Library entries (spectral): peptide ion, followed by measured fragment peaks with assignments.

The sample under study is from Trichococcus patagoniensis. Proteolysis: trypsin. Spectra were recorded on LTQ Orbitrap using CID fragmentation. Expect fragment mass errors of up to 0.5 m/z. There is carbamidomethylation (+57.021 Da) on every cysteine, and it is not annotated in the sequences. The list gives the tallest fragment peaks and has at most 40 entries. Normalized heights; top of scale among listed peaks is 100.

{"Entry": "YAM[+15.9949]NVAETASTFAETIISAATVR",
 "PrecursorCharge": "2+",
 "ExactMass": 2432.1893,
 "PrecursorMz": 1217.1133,
 "peaks": {"1698.39": 100, "1131.37": [98, "y11"], "1466.33": [96, "y14"], "1830.20": 96, "1501.87": 85, "931.80": 84, "1430.45": 81, "1838.55": [79, "y18"], "1537.61": [67, "y15"], "1278.45": [66, "y12"], "604.41": 65, "1137.08": 63, "717.47": [62, "y7"], "1379.20": 60, "1969.43": 54, "1373.38": [53, "b13"], "830.34": [52, "y8"], "1767.08": 50, "1199.45": 49, "1185.06": 45, "1920.34": 45, "1602.82": 44, "1603.44": [44, "b15"], "408.06": 43, "1118.72": 42, "409.05": 38, "950.28": [37, "b9-NH3"], "904.12": 37, "949.15": [37, "b9-H2O"], "1353.57": 37, "719.41": 36, "625.32": 35, "795.29": [34, "b7"], "1266.12": 33, "1239.28": 33, "1379.82": [32, "y13"], "1412.52": 31, "1119.34": 30, "416.90": 30, "1621.05": 29}}
Confidence: 99%